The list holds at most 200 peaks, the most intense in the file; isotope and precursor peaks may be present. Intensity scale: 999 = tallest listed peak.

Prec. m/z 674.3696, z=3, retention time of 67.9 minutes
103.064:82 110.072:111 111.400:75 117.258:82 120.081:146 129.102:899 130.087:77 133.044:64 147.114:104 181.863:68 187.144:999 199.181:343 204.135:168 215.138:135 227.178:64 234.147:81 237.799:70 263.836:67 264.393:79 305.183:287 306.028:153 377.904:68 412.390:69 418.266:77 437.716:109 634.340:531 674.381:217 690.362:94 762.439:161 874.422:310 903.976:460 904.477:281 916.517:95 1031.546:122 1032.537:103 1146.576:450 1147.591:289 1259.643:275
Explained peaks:
  120.081 imm F
  129.102 y1-H2O
  130.087 y1-NH3
  147.114 y1
  187.144 a2
  199.181 internal LL-CO
  204.135 y2
  215.138 b2
  227.178 internal LL
  305.183 y3
  418.266 y4
  634.340 y6
  690.362 b6
  762.439 y7
  903.976 y16++
  904.477 y16++ isotope
  916.517 b8
  1031.546 b9
  1146.576 b10
  1259.643 b11
Peptide call: TLFGRDLLDDLKSELTGK
Assignment confidence: high, 99%
PTMs: none; Precursor error: +1.4 ppm; Explained intensity: 73%; Measured neutral mass: 2020.087 Da

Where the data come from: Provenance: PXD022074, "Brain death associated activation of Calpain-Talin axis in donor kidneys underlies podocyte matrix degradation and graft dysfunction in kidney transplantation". Sample: Homo sapiens. Sample conditions: run type: fraction series; material: kidney cortex biopsy, pooled; fraction: gel slice 17. Proteins were subjected to digestion with trypsin. Analysis was carried out on Q Exactive HF.